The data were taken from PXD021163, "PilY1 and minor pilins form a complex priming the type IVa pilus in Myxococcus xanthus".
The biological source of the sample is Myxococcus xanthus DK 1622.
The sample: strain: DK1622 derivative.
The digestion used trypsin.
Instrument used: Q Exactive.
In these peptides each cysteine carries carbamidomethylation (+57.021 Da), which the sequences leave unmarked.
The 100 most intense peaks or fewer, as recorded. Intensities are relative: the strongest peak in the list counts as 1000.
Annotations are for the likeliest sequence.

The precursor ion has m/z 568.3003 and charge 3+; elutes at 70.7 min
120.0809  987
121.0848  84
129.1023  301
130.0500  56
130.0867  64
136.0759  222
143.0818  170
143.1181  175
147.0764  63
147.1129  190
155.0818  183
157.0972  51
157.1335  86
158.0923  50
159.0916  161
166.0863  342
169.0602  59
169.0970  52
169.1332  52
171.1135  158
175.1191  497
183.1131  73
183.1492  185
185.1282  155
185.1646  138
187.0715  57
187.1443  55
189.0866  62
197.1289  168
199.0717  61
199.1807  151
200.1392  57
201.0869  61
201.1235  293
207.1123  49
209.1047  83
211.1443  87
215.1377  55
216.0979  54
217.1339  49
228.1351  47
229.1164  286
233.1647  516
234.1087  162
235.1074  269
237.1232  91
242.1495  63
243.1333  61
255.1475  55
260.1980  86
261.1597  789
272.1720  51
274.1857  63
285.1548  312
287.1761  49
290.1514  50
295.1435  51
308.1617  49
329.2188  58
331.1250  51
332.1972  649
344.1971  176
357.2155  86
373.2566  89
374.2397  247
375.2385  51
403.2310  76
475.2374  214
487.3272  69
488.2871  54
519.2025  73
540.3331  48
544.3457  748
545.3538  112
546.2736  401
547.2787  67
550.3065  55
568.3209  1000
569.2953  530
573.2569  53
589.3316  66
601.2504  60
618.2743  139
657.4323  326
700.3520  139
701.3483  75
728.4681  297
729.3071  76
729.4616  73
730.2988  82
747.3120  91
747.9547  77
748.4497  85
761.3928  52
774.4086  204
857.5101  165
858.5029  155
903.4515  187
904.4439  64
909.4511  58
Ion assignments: y1-H2O at 129.1023, y1-NH3 at 130.0867, y1 at 147.1129, b2 at 189.0866, internal-ALG at 242.1495, y2 at 260.1980, internal-GIN at 285.1548, y6++ at 329.2188, internal-SEN at 331.1250, y3-NH3 at 357.2155, y3 at 374.2397, y4 at 487.3272, b5 at 519.2025, y5 at 544.3457, y5 isotope at 545.3538, b6-NH3 at 601.2504, b6 at 618.2743, y6 at 657.4323, y7 at 728.4681, b7-H2O at 729.3071, b7 at 747.3120, y8 at 857.5101
Likeliest peptide: TSSENVEVEALGINLK [near certain, 99%]
Mods: none | Molecular formula: C72H123N19O28 | Monoisotopic mass: 1701.8785 Da | Precursor mass error: +0.3 ppm | Observed mass: 1701.879 Da | Order taken from the database: T1-S2, S3-N5